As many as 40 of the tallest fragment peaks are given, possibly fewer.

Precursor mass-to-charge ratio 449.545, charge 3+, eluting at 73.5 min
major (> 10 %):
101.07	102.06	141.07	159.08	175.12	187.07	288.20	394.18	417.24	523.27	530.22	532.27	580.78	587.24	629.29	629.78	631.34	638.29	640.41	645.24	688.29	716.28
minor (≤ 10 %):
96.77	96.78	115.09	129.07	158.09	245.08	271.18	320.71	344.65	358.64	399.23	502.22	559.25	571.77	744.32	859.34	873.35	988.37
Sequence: ADDREEVDELR
Conf.: 99%
Could also be: none found
Modifications: none; Elemental formula: C53H87N17O24; Intensity explained: 77%; Cleavages seen: 9 of 10; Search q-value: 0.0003; Order taken from the database: R4-E5
What each peak is: 102.06 immonium E, 158.09 y1-17, 159.08 a2, 175.12 y1, 187.07 b2, 245.08 int(DE), 271.18 y2-17, 288.20 y2, 358.64 b6^2+, 399.23 y3-18, 417.24 y3, 523.27 y8^2+, 530.22 b9^2+, 532.27 y4, 559.25 a5, 571.77 y9-18^2+, 580.78 y9^2+, 587.24 b5, 629.29 y10-18^2+, 629.78 y10-17^2+, 631.34 y5, 638.29 y10^2+, 688.29 a6, 716.28 b6

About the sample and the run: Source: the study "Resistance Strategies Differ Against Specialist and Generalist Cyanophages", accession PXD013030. Sample conditions: organism: Synechococcus; treatment: cyanophage infection. The protease used was trypsin. Note that the data were acquired on Q Exactive with HCD fragmentation.